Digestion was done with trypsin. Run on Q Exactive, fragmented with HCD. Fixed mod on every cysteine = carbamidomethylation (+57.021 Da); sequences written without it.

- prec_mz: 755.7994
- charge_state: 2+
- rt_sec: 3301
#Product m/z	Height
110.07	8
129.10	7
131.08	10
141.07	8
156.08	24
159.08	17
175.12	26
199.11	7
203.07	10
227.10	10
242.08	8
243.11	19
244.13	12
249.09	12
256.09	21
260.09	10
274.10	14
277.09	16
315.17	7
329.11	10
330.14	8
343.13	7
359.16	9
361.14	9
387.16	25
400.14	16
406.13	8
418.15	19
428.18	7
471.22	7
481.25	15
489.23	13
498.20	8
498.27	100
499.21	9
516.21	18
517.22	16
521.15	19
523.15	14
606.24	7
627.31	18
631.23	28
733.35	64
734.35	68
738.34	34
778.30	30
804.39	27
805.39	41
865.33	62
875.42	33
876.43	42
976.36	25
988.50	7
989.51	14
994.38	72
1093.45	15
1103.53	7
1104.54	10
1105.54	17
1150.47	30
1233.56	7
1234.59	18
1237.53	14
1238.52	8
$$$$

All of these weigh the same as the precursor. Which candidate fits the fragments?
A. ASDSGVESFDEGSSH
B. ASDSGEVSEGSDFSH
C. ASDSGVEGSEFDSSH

ASDSGVESFDEGSSH, candidate A.

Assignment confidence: 0.99
Peak annotations: 994.38 y9, 865.33 y8, 778.30 y7, 1150.47 y11, 631.23 y6, 976.36 y9-H2O, 387.16 y4, 156.08 y1, 256.09 b3-H2O, 243.11 y2, 516.21 y5, 159.08 b2, 400.14 b5-H2O, 1093.45 y10, 274.10 b3, 244.13 SGV internal, 203.07 SD internal, 260.09 DSG internal, 131.08 a2, 361.14 b4, 359.16 DSGV internal, 330.14 y3, 242.08 DSG-H2O internal, 141.07 b2-H2O, 110.07 imm(H), 498.20 y5-H2O, 343.13 b4-H2O